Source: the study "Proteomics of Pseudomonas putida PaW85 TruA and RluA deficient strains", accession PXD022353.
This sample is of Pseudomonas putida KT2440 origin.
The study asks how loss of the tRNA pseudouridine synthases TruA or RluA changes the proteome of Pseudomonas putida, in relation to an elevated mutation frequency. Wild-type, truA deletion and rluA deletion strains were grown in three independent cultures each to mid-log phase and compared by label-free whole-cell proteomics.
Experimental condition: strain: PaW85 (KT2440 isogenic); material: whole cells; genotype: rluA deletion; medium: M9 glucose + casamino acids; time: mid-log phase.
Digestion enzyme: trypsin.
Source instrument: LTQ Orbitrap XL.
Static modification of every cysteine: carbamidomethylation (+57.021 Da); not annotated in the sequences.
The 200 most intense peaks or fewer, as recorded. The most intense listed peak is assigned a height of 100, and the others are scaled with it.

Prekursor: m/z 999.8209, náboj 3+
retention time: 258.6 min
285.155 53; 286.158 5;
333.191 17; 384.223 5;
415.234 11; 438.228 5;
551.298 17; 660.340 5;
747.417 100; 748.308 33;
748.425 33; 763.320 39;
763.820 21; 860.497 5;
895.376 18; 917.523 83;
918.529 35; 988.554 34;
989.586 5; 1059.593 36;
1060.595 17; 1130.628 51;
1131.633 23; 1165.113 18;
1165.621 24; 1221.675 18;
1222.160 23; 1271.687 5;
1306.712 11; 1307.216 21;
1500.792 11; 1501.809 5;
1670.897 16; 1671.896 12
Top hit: WSSCNIFSTQDQAAASIAAAGIPVFAWK - probable, 90%
Modified residues: only the fixed ones | Formula: C136H201N35O40S | Monoisotopic mass: 2996.4491 Da | Intensity explained: 63% | Bonds covered: 10 of 27 | Protein's organism: Pseudomonas putida
Fragment annotation: {"333.191": "y2", "551.298": "y4", "747.417": "y6", "860.497": "y7", "917.523": "y8", "988.554": "y9", "1059.593": "y10", "1130.628": "y11", "748.308": "b6", "895.376": "b7", "415.234": "int(PVFA)", "748.425": "y6 isotope", "918.529": "y8 isotope", "1060.595": "y10 isotope", "1131.633": "y11 isotope"}